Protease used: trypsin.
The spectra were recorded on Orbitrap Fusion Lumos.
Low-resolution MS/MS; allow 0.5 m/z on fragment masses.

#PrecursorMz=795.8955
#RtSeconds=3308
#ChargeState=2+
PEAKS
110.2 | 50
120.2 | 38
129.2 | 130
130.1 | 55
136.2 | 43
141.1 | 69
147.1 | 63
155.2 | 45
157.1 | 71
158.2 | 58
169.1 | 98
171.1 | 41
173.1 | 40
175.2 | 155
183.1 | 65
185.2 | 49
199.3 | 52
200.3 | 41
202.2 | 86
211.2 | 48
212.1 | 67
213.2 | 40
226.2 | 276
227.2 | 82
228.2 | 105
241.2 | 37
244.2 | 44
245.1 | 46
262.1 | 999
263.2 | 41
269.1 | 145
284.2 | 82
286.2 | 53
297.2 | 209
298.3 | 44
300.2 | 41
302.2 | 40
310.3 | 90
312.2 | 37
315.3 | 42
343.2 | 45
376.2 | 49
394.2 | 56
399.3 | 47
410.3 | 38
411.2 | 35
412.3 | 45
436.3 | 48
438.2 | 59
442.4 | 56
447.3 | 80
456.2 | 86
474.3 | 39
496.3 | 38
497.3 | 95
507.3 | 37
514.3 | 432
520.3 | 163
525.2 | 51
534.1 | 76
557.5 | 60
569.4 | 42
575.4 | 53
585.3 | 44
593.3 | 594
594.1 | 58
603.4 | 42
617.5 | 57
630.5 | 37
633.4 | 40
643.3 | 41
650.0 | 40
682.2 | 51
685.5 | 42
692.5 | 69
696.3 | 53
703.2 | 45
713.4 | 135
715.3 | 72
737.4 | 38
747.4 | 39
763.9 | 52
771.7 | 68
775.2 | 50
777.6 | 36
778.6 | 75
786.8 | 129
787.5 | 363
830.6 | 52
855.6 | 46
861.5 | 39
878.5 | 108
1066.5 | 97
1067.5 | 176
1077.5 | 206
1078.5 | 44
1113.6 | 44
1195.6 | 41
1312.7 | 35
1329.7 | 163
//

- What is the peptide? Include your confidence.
  RELDAQPSGFLDSR - 98%

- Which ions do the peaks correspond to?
  imm. F (120.2); a1 (129.2); y1 (175.2); y2-H2O (244.2); y2-NH3 (245.1); y2 (262.1); b2-NH3 (269.1); b2 (286.2); b3 (399.3); b4-H2O (496.3); b4-NH3 (497.3); b4 (514.3); b5 (585.3); a6 (685.5); b6 (713.4); parent-H2O++ (786.8); y8-NH3 (861.5); y8 (878.5); y10 (1077.5); y10 13C (1078.5); b12-NH3 (1312.7); b12 (1329.7)

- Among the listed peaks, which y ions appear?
  y1, y2, y8 and y10.

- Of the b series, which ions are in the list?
  b2, b3, b4, b5, b6 and b12.

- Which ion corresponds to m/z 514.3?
  The m/z 514.3 peak is b4, meaning the first 4 residues (RELD), charge 1+.